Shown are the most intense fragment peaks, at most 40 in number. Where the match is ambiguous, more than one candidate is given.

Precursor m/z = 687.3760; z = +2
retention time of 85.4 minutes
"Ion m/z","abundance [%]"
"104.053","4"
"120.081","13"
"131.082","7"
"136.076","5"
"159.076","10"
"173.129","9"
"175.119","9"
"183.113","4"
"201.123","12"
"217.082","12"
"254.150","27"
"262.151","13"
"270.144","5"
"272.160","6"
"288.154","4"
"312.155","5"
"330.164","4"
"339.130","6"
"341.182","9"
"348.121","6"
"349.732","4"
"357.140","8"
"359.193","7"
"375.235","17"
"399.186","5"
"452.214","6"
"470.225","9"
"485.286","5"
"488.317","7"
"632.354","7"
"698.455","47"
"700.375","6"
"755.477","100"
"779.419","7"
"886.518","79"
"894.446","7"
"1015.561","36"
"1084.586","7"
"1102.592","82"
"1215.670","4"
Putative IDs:
1. ASISEMGPLLLSR | 0.99
Molecular formula: C59H104N16O19S
Theoretical neutral mass: 1372.7384 Da
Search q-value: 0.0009
Identified fragments: y7 (755.477) | y10 (1102.592) | y8 (886.518) | y6 (698.455) | y9 (1015.561) | b3-H2O (254.150) | y3 (375.235) | y2 (262.151) | SE internal (217.082) | SI internal (201.123) | b2 (159.076) | SI-CO internal (173.129) | y1 (175.119) | b4-H2O (341.182) | b5-H2O (470.225) | y4 (488.317) | b4 (359.193) | y10-H2O (1084.586) | a2 (131.082) | SEM internal (348.121) | b3 (272.160) | ISE-H2O internal (312.155) | SIS-H2O internal (270.144) | SIS internal (288.154) | immonium M (104.053) | SI-H2O internal (183.113) | ISE internal (330.164) | y11 (1215.670) | y6(2+) (349.732)

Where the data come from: The sample was obtained from Methylocystis hydrogenophila. Conditions of this sample: strain: SC2; material: cells. Cleavage enzyme: trypsin. Acquisition instrument: Q Exactive.